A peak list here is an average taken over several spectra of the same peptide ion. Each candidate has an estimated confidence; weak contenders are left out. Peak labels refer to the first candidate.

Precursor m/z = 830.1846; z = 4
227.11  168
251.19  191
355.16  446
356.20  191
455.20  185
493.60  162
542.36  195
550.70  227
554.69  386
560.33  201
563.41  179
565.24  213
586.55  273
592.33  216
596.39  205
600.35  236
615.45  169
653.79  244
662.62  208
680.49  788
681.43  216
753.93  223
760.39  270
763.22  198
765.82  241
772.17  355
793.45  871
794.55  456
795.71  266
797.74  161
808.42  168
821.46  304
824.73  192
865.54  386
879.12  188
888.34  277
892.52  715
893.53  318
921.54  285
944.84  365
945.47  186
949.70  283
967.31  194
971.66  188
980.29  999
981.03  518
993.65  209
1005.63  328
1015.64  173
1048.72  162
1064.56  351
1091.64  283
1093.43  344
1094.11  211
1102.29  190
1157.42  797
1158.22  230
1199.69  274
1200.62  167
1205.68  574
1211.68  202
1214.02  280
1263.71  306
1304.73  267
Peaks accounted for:
- b15(3+), 554.69
- y4, 565.24
- b11(2+), 600.35
- y5 or y11(2+), 680.49
- b14-H2O(2+), 753.93
- b14(2+), 763.22
- y6, 793.45
- y6 M+1, 794.55
- b16-H2O(2+), 879.12
- y7, 892.52
- y7 M+1, 893.53
- b17(2+), 944.84
- b18(2+), 980.29
- y8, 1005.63
- b20(2+), 1093.43
- b21(2+), 1157.42
- b11, 1199.69
- b11 M+1, 1200.62
Proposed sequence: DADKLFHSDAVPIDHLIAPEQLVIDNIYR
Match probability: 0.99
Mods: none | Share of listed intensity explained: 41% | Backbone bonds with an ion: 10 of 28 | Source protein: Trk system potassium uptake protein TrkA (trkA, P0AGI8) | Protein positions: 107-135 | Residues whose order the peaks leave open: D1-V11, P12-D14, P19-E20, I24-D25, N26-R29

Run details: Sample organism: Escherichia coli. How were the ions fragmented? By HCD. Low-resolution MS/MS; allow 0.5 m/z on fragment masses.